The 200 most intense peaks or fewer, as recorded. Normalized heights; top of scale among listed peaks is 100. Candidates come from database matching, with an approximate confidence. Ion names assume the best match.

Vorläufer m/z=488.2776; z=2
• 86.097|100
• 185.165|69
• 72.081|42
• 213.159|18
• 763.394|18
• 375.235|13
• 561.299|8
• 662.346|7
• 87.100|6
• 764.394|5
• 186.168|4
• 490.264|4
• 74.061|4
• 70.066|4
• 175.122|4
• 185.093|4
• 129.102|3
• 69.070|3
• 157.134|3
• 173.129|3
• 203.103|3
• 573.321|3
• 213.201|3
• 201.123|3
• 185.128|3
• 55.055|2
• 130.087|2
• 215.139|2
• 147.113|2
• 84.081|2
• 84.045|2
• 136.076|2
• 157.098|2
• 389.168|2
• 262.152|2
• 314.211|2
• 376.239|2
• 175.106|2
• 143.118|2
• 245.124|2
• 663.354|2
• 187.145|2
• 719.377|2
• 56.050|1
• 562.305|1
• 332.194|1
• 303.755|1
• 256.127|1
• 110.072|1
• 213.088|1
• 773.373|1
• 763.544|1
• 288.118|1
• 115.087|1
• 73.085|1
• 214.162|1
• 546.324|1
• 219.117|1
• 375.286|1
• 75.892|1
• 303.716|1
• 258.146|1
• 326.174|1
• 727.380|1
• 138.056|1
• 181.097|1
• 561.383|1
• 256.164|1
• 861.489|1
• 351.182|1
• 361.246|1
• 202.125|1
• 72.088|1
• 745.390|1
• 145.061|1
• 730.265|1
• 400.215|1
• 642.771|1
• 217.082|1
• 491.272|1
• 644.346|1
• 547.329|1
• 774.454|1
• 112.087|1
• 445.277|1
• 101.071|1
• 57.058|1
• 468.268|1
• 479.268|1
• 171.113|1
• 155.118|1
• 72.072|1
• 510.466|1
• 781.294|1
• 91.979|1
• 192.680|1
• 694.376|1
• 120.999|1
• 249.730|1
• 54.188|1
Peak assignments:
175.122 → y1 +R
262.152 → y2 +S
375.235 → y3 +I
490.264 → y4 +D
561.299 → y5 +A
662.346 → y6 +T
763.394 → y7 +T
213.159 → b2 +VI
314.211 → b3 +T
245.124 → y2-NH3
644.346 → y6-H2O
745.390 → y7-H2O
185.165 → a2
479.268 → prec-H2O 2+
173.129 → internal IS-CO
175.106 → internal TT-CO
185.093 → internal TT-H2O
187.145 → internal IT-CO
201.123 → internal IS
203.103 → internal TT
215.139 → internal IT
288.118 → internal TAD
389.168 → internal TTAD
72.081 → imm. V
74.061 → imm. T
86.097 → imm. L/I
112.087 → imm. R-NH3
73.085 → imm. V M+1
87.100 → imm. L/I M+1
186.168 → a2 M+1
202.125 → internal IS M+1
214.162 → b2 M+1
376.239 → y3 M+1
491.272 → y4 M+1
562.305 → y5 M+1
663.354 → y6 M+1
764.394 → y7 M+1
Interpretation: VITTADISR
Match probability: 0.99
Alternative assignments: nothing close
Formula: C41H74N12O15
Precursor error: +1.0 ppm
Matched intensity: 81%
Backbone bonds with an ion: 7 of 8
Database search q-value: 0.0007
Protein: HPr kinase/phosphorylase (hprK, A0A3F3H8E9)
Residues: 29-37
Observed mass: 974.541 Da
Residues whose order the peaks leave open: V1-I2

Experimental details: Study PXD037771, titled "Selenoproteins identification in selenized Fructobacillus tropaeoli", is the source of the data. Species sampled: Fructobacillus tropaeoli. Sample details: strain: CRL 2034; material: cell-free extract; medium: MRSf; time: 24 h growth; extract: size-exclusion chromatography selenium peak fraction, trypsin digest. Protease: trypsin. Recorded with HCD fragmentation (instrument: Q Exactive HF).